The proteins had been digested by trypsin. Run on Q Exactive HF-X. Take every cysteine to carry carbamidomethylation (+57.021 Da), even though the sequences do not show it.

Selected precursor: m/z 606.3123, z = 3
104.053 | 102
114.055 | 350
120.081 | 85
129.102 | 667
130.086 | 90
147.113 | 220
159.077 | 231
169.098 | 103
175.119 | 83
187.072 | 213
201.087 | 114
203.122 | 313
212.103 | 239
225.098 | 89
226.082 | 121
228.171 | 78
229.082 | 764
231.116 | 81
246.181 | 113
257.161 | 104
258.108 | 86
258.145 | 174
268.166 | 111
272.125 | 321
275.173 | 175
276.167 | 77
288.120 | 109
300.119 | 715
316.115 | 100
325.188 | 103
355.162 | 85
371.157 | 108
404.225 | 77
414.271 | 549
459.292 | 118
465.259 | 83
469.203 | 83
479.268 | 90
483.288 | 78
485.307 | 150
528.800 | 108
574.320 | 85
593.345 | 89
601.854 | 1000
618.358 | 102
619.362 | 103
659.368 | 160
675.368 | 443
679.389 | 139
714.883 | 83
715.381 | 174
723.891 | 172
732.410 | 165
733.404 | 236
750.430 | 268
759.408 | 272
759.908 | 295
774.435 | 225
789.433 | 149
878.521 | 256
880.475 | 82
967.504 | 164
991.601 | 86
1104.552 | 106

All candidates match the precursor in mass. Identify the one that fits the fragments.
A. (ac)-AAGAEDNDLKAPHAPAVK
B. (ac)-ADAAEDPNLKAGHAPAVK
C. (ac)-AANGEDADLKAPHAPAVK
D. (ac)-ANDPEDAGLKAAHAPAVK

The answer is B, (ac)-ADAAEDPNLKAGHAPAVK. Per candidate, the matched b and y ions number 5 for A, 16 for B, 6 for C and 5 for D.

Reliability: very strong
Assignments:
- b1, 114.06
- y1-H2O, 129.10
- y1-NH3, 130.09
- y1, 147.11
- int. DA-CO, 159.08
- int. AP, 169.10
- int. DA, 187.07
- a2, 201.09
- int. PN, 212.10
- y2-H2O, 228.17
- b2, 229.08
- y2, 246.18
- int. KAG, 257.16
- int. DAA, 258.11
- int. PAV, 268.17
- a3, 272.13
- b3, 300.12
- int. AED, 316.12
- int. PNL, 325.19
- b4, 371.16
- y4, 414.27
- y5, 485.31
- y12-NH3(2+), 593.35
- y12(2+), 601.85
- y13(2+), 659.37
- y7, 679.39
- y14-H2O(2+), 714.88
- y14-NH3(2+), 715.38
- y14(2+), 723.89
- y8-NH3, 733.40
- y8, 750.43
- y15(2+), 759.41
- y15(2+) 13C, 759.91
- y9, 878.52
- y10, 991.60